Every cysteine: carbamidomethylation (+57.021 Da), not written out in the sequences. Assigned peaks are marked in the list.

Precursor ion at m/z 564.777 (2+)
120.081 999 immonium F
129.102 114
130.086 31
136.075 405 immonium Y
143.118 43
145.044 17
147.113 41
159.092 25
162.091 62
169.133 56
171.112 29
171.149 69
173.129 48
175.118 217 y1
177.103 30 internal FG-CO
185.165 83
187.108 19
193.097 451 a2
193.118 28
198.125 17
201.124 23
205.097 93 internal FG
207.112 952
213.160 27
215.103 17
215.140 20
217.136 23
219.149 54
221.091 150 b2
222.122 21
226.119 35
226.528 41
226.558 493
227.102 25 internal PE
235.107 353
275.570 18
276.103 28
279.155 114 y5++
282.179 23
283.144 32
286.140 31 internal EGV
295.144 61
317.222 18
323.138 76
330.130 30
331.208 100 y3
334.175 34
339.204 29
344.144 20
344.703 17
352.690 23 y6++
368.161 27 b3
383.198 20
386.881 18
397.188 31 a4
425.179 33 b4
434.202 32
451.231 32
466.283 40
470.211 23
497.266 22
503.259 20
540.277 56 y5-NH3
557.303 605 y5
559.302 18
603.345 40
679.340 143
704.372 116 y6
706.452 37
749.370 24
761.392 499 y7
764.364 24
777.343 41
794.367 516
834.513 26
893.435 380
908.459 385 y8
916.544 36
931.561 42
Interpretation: GYFGFPEGVR
Confidence in the match: 0.99
Chemical formula: C54H73N13O14
Calculated monoisotopic mass: 1127.5400 Da
Share of listed intensity explained: 48%
Bond coverage: 6 of 9
Species: Fervidobacterium changbaicum
Cleavage: one end was not made by the enzyme

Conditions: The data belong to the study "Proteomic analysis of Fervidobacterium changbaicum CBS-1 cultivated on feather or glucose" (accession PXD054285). Sample origin: Fervidobacterium changbaicum. Conditions of this sample: strain: CBS-1; genome: CP026721. The proteins were cleaved with trypsin. The instrument used was Orbitrap Exploris 480.